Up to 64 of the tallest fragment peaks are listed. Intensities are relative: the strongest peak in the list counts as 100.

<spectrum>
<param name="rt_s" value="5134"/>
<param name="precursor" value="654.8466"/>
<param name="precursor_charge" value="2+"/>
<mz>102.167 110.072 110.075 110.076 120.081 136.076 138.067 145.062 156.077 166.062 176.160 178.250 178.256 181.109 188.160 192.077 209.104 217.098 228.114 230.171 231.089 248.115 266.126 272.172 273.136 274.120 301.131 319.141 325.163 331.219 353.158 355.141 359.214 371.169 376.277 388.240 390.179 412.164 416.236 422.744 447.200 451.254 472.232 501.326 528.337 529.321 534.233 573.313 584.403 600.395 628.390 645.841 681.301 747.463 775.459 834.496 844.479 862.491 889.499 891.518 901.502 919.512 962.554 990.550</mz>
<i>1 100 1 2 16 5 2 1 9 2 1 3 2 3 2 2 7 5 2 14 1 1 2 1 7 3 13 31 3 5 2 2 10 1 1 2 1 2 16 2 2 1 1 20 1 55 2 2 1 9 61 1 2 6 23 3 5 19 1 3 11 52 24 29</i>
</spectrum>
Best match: [TMT6plex]-EGLVFSGAHY (99%)
PTMs: a TMT 6/10/11-plex tag on the N-terminus | Theoretical neutral mass: 1307.6713 Da | Precursor error: +5.6 ppm | Cleavages seen: 8 of 9 | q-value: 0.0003 | Peptide ends: one end was not made by the enzyme | Order not shown by the fragments: H9-Y10
Peak labels: 110.072: Imm-H; 628.390: b4; 529.321: b3; 919.512: b7; 319.141: y2; 990.550: b8; 962.554: a8; 775.459: b5; 501.326: a3; 862.491: b6; 416.236: b2; 120.081: Imm-F; 230.171: tag ion; 301.131: y2-H2O; 901.502: b7-H2O; 359.214: b1; 600.395: a4; 209.104: int. AH; 747.463: a5; 331.219: a1; 136.076: Imm-Y; 844.479: b6-H2O; 181.109: int. AH-CO; 834.496: a6; 891.518: a7; 534.233: y5; 447.200: y4; 266.126: int. GAH; 681.301: y6; 388.240: a2; 353.158: int. SGAH; 390.179: y3; 645.841: p-H2O(2+); 145.062: int. SG

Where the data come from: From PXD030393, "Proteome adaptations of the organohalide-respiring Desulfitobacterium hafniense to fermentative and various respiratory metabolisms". The analysed material came from Desulfitobacterium hafniense DCB-2. Conditions of this sample: strain: DCB-2; material: cells; extract: OFF-Gel peptide fraction; fraction: 05. Digestion was done with trypsin. Fragmentation: HCD; instrument: Orbitrap Fusion Lumos.